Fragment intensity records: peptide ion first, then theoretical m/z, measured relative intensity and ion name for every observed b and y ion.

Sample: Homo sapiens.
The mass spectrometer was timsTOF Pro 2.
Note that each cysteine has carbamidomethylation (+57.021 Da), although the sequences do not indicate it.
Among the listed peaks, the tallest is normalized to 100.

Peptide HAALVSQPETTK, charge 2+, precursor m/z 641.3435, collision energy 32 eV
209.10	73	b_2
248.16	28	y_2
280.14	33	b_3
349.21	36	y_3
393.22	43	b_4
478.25	23	y_4
492.29	71	b_5
575.30	100	y_5
579.32	21	b_6
703.36	25	y_6
707.38	54	b_7
790.39	62	y_7
804.44	16	b_8
889.46	87	y_8
933.48	5	b_9
1002.55	65	y_9
1034.53	23	b_10
1073.58	72	y_10
1135.57	30	b_11
1144.62	36	y_11

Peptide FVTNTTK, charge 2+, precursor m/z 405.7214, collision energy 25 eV
248.16	14	y_2
349.21	11	y_3
463.25	11	y_4
564.30	100	y_5
663.37	37	y_6

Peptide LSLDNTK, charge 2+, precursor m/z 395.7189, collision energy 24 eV
248.16	3	y_2
362.20	5	y_3
429.23	2	b_4
477.23	22	y_4
543.28	3	b_5
590.31	36	y_5
644.32	3	b_6
677.35	100	y_6

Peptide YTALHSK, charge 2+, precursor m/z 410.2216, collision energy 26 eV
234.14	17	y_2
265.12	17	b_2
371.20	25	y_3
449.24	7	b_4
484.29	16	y_4
555.32	37	y_5
586.30	10	b_5
656.37	100	y_6

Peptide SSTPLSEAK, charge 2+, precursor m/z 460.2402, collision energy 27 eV
218.15	3	y_2
276.12	2	b_3
347.19	3	y_3
434.22	13	y_4
486.26	3	b_5
547.31	19	y_5
573.29	2	b_6
644.36	100	y_6
745.41	24	y_7
832.44	3	y_8

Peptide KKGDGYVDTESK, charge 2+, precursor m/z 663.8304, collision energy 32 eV
257.20	77	b_2
429.25	54	b_4
464.24	82	y_4
579.26	40	y_5
678.33	27	y_6
863.43	80	b_8
898.42	53	y_8
1070.46	100	y_10
1093.52	53	b_10
1180.55	46	b_11
1198.56	23	y_11

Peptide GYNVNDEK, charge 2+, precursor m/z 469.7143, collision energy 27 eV
221.09	6	b_2
276.16	11	y_2
335.14	9	b_3
391.18	9	y_3
434.20	4	b_4
505.23	30	y_4
604.29	31	y_5
663.27	1	b_6
718.34	100	y_6
792.32	16	b_7
881.40	3	y_7

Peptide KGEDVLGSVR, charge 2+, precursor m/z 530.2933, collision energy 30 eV
315.17	15	b_3
418.24	29	y_4
430.19	19	b_4
529.26	15	b_5
531.32	100	y_5
630.39	14	y_6
642.35	12	b_6
699.37	5	b_7
745.42	25	y_7
786.40	14	b_8
874.46	41	y_8
885.47	9	b_9
931.48	33	y_9

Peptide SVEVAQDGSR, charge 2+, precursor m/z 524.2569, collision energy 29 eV
316.15	24	b_3
319.17	48	y_3
415.22	34	b_4
434.20	4	y_4
486.26	18	b_5
562.26	39	y_5
614.31	46	b_6
633.30	100	y_6
729.34	8	b_7
732.36	58	y_7
786.36	51	b_8
861.41	97	y_8

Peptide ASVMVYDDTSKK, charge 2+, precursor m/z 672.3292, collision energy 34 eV
258.14	43	b_3
362.24	50	y_3
389.19	37	b_4
463.29	45	y_4
578.31	20	y_5
651.32	21	b_6
693.34	27	y_6
856.40	86	y_7
955.47	100	y_8
1086.51	32	y_9
1185.58	6	y_10
1197.55	7	b_11

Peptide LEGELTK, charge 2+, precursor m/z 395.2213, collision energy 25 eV
243.13	16	b_2
248.16	25	y_2
300.16	22	b_3
361.24	16	y_3
429.20	14	b_4
490.29	19	y_4
547.31	100	y_5
676.35	85	y_6

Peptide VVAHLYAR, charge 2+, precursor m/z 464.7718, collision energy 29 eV
407.24	19	b_4
409.22	27	y_3
520.32	8	b_5
522.30	29	y_4
659.36	66	y_5
730.40	100	y_6
829.47	12	y_7

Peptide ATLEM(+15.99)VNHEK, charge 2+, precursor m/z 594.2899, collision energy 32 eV
276.16	22	y_2
413.21	58	y_3
527.26	37	y_4
562.25	51	b_5
626.33	19	y_5
661.32	18	b_6
773.36	75	y_6
775.37	19	b_7
902.40	100	y_7
912.42	22	b_8
1015.49	15	y_8
1041.47	28	b_9
1116.54	37	y_9